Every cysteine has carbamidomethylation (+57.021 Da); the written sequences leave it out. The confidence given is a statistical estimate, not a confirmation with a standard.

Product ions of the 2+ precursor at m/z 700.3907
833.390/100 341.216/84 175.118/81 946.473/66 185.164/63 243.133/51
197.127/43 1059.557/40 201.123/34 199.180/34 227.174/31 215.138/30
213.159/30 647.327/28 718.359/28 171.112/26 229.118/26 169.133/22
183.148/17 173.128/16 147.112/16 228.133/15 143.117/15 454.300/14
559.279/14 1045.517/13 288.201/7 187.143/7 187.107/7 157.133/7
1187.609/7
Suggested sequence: LVQLIN[Deamidated]AGMNVAR
How sure: very strong, 99%
PTMs: deamidation on N6 | Elemental formula: C60H106N18O18S | Theoretical neutral mass: 1398.7653 Da | Mass error: +1.1 ppm | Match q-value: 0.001 | Neutral mass: 1398.767 Da
Peak assignments:
833.390/100 [y8] 341.216/84 [b3] 175.118/81 [y1] 946.473/66 [y9] 185.164/63 [a2] 243.133/51 [?]
197.127/43 [?] 1059.557/40 [y10] 201.123/34 [int. IN[Deamidated]-CO] 199.180/34 [int. LI-CO] 227.174/31 [int. LI] 215.138/30 [?]
213.159/30 [b2] 647.327/28 [y6] 718.359/28 [y7] 171.112/26 [int. VA] 229.118/26 [int. IN[Deamidated]] 169.133/22 [?]
183.148/17 [?] 173.128/16 [?] 147.112/16 [?] 228.133/15 [int. VQ] 143.117/15 [int. VA-CO] 454.300/14 [b4]
559.279/14 [?] 1045.517/13 [?] 288.201/7 [?] 187.143/7 [?] 187.107/7 [?] 157.133/7 [?]
1187.609/7 [y11]

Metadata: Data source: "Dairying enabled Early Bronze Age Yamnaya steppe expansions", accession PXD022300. Ancient dental calculus from individuals of the western Eurasian steppe, from the Eneolithic to the Late Bronze Age, was analysed by shotgun palaeoproteomics. The aim was to detect dietary milk proteins and their animal source, and to test whether dairying began at the start of the Early Bronze Age. Each run is one individual's calculus extract. Sample conditions: organism: Homo sapiens; material: dental calculus (ancient). Protein cleavage by trypsin. Which instrument? Q Exactive HF.